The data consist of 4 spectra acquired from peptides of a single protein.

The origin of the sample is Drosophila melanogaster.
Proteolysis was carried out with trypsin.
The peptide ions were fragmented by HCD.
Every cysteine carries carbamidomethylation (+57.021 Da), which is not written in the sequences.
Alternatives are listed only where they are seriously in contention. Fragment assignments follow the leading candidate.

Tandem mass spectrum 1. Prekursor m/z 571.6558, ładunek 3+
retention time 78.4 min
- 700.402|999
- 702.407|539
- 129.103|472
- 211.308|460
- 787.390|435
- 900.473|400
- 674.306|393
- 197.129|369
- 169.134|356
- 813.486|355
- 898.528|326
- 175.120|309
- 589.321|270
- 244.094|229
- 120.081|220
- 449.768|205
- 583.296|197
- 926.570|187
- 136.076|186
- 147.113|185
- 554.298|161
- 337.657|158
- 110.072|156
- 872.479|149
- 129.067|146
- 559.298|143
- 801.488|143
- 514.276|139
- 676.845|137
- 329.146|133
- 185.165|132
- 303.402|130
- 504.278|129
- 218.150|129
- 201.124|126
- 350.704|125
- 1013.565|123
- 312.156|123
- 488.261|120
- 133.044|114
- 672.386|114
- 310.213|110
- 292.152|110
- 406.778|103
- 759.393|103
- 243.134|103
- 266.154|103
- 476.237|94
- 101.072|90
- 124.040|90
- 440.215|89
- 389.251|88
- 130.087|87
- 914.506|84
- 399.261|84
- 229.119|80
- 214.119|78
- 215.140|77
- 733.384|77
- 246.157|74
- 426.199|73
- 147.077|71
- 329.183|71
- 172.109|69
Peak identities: 147.11 = y1 | 389.25 = y3 | 504.28 = y4 | 700.40 = y6 | 350.70 = y6^2+ | 813.49 = y7 | 926.57 = y8 | 514.28 = b5 | 674.31 = b6 | 337.66 = b6^2+ | 787.39 = b7 | 900.47 = b8 | 1013.57 = b9 | 129.10 = y1-H2O | 130.09 = y1-NH3 | 329.15 = b6-NH3^2+ | 759.39 = a7 | 872.48 = a8 | 310.21 = internal-LPV | 312.16 = internal-PVD | 426.20 = internal-PVDN | 554.30 = internal-PVDNK | 133.04 = immonium C(cam)
Candidate peptides: {"RSGVNCLILPVDNKK": "near certain"}

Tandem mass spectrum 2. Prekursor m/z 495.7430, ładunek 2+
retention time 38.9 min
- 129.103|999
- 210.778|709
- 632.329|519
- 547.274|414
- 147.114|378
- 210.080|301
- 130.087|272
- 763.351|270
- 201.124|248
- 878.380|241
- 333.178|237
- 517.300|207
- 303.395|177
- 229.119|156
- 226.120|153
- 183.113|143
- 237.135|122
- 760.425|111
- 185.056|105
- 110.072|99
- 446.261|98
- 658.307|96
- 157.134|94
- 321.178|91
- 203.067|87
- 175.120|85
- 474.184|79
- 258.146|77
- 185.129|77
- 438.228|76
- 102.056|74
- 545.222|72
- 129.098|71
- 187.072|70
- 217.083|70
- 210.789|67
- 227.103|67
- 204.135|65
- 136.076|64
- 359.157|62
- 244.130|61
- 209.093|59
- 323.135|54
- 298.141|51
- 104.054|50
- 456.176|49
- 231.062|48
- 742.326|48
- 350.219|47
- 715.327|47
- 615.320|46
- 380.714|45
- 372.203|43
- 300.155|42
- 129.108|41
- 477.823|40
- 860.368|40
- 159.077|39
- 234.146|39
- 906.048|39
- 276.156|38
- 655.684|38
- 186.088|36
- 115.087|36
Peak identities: 147.11 = y1 | 276.16 = y2 | 333.18 = y3 | 446.26 = y4 | 517.30 = y5 | 632.33 = y6 | 760.43 = y7 | 380.71 = y7^2+ | 438.23 = y8^2+ | 231.06 = b2 | 359.16 = b3 | 474.18 = b4 | 545.22 = b5 | 658.31 = b6 | 715.33 = b7 | 129.10 = y1-H2O | 130.09 = y1-NH3 | 258.15 = y2-H2O | 372.20 = y7-NH3^2+ | 456.18 = b4-H2O | 203.07 = a2 | 300.16 = internal-DAI | 102.06 = immonium E
Candidate peptides: {"DDKDAIGEK": "near certain"}

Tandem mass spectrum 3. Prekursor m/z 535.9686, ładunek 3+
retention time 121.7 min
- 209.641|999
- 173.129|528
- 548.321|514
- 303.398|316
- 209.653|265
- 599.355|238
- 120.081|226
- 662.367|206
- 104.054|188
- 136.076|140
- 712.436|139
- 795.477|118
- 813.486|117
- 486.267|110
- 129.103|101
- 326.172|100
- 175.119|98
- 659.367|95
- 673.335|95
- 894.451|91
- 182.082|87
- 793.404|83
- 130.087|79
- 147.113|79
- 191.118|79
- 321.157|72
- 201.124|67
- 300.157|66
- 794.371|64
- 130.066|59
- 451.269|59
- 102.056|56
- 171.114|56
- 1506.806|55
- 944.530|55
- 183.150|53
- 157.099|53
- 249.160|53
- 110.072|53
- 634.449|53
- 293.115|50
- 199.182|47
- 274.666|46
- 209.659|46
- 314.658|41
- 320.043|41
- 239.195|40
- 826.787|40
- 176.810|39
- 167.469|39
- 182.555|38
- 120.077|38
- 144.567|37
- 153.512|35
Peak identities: 175.12 = y1 | 451.27 = y3 | 548.32 = y4 | 274.67 = y4^2+ | 662.37 = y5 | 793.40 = y6 | 894.45 = y7 | 486.27 = b4 | 599.36 = b5 | 712.44 = b6 | 813.49 = b7 | 944.53 = b8 | 321.16 = y2-NH3 | 795.48 = b7-H2O | 104.05 = immonium M | 136.08 = immonium Y
Candidate peptides: {"TLRDIITMNPLYR": "near certain"}

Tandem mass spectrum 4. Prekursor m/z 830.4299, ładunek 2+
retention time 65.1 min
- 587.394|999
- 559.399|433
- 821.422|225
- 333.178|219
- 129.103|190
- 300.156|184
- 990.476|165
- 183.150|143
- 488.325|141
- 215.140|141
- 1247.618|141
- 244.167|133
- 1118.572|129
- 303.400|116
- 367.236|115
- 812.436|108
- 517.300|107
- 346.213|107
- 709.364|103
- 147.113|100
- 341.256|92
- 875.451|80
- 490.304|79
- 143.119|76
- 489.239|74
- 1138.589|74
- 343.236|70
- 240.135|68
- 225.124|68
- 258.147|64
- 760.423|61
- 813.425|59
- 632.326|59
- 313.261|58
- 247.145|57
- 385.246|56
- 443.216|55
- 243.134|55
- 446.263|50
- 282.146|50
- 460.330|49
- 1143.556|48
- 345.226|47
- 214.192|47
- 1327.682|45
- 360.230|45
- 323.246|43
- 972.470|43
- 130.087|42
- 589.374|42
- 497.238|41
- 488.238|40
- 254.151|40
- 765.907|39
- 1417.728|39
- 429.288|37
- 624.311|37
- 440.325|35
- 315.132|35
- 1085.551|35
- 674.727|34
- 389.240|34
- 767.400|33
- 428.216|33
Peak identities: 147.11 = y1 | 333.18 = y3 | 446.26 = y4 | 517.30 = y5 | 632.33 = y6 | 760.42 = y7 | 875.45 = y8 | 990.48 = y9 | 1118.57 = y10 | 1247.62 = y11 | 624.31 = y11^2+ | 1417.73 = y13 | 709.36 = y13^2+ | 765.91 = y14^2+ | 243.13 = b2 | 300.16 = b3 | 1143.56 = b10 | 1327.68 = b12 | 129.10 = y1-H2O | 130.09 = y1-NH3 | 258.15 = y2-H2O | 972.47 = y9-H2O | 225.12 = b2-H2O | 282.15 = b3-H2O | 767.40 = b7-H2O | 215.14 = a2 | 821.42 = prec-H2O^2+
Candidate peptides: {"ELGIEKDDKDAIGEK": "near certain"}

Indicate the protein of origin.
Lon protease homolog, mitochondrial (Lon, Q7KUT2).

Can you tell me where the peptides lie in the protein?
TLRDIITMNPLYR (340-352), ELGIEKDDKDAIGEK (447-461), DDKDAIGEK (453-461), RSGVNCLILPVDNKK (947-961).

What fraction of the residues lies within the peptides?
They account for 43 of the protein's 1024 residues (4%).